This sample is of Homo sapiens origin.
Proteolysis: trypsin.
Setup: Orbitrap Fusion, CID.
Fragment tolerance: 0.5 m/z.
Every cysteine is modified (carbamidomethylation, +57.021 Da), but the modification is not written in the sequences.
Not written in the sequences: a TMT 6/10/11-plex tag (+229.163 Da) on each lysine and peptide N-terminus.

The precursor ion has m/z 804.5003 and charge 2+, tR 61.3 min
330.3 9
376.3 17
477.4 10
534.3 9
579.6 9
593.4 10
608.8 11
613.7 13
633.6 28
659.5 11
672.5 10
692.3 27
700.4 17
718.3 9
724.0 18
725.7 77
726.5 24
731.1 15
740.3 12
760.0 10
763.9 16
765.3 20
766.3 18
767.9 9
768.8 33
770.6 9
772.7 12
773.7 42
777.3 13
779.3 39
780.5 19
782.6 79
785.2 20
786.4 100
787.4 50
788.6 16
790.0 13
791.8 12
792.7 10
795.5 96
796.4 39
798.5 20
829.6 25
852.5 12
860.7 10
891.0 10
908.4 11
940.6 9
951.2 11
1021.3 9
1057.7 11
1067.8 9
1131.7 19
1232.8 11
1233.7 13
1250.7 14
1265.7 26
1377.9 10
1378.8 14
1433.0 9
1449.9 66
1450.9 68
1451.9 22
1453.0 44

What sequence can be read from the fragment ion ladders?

The precursor has m/z 804.5003 and charge 2+, which gives a neutral mass of 1606.986 Da.

y series, C-terminal end first, starting from the mass of water plus a proton (19.018):
y1 376.3: +357.3 = K(+229.16)
y2 477.4: +101.1 = T
y4 692.3: +214.9 = maybe N + T, or Q + S; order not shown
y5 779.3: +87.0 = S
y6 908.4: +129.1 = E
y7 1265.7: +357.3 = K(+229.16)
MH+ exceeds the last y ion by 342.3, corresponding to L/I with the terminal +229.16

b ions in order from the N-terminus, measured from a proton (1.007):
b2 700.4: +699.4 = maybe K(+229.16) + L/I, after taking off the terminal +229.16; order not shown
b3 829.6: +129.2 = E
b? 1131.7: +302.1 = residues not identified by this step
b? 1232.8: +101.1 = T
Gap from the last b ion to MH+ - H2O: 357.2 = K(+229.16)

Putting the steps together: LKES[gap 214.9]TK. This is not a full sequence. L is written for L/I.

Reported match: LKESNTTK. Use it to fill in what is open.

214.9 = NT (calculated 215.091)
Total: 1606.986 Da calculated, 1606.986 Da from the precursor.

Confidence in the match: 99%
Fragment matches: 795.5 is precursor-H2O²⁺; 779.3 is y5; 633.6 is y7²⁺; 692.3 is y4; 1265.7 is y7; 829.6 is b3; 1131.7 is b6; 780.5 is y5+i; 376.3 is y1; 700.4 is b2; 908.4 is y6; 1232.8 is b7; 477.4 is y2; 672.5 is a2